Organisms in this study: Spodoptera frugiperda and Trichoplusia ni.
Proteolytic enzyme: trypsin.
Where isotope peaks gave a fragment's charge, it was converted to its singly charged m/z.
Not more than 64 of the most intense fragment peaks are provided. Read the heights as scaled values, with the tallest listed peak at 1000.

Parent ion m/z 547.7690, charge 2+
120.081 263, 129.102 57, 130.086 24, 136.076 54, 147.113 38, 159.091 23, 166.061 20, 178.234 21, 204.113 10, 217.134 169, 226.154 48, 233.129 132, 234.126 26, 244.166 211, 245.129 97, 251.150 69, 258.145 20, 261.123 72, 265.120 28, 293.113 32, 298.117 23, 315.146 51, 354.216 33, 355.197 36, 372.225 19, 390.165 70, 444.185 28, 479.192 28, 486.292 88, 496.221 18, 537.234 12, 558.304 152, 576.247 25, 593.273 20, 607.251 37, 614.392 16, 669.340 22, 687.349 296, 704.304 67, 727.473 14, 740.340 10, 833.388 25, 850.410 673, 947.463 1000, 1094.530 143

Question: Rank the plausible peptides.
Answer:
- FPYEWQPK | secure

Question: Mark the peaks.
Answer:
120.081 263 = imm F, 129.102 57 = y1-H2O, 130.086 24 = y1-NH3, 136.076 54 = imm Y, 147.113 38 = y1, 159.091 23 = imm W, 166.061 20 = none, 178.234 21 = none, 204.113 10 = none, 217.134 169 = a2, 226.154 48 = y2-H2O, 233.129 132 = int. PY-CO, 234.126 26 = none, 244.166 211 = y2, 245.129 97 = b2, 251.150 69 = none, 258.145 20 = none, 261.123 72 = int. PY, 265.120 28 = int. YE-CO, 293.113 32 = int. YE, 298.117 23 = none, 315.146 51 = int. WQ, 354.216 33 = y3-H2O, 355.197 36 = y3-NH3, 372.225 19 = y3, 390.165 70 = int. PYE, 444.185 28 = int. EWQ, 479.192 28 = int. YEW, 486.292 88 = none, 496.221 18 = none, 537.234 12 = b4, 558.304 152 = y4, 576.247 25 = int. PYEW, 593.273 20 = none, 607.251 37 = int. YEWQ, 614.392 16 = none, 669.340 22 = y5-H2O, 687.349 296 = y5, 704.304 67 = int. PYEWQ, 727.473 14 = none, 740.340 10 = none, 833.388 25 = y6-NH3, 850.410 673 = y6, 947.463 1000 = y7, 1094.530 143 = precursor

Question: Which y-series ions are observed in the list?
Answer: y1, y2, y3, y4, y5, y6 and y7.

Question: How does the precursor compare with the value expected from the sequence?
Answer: The calculated m/z comes out at 547.7689, for an error of +0.2 ppm.

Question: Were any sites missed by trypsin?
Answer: No.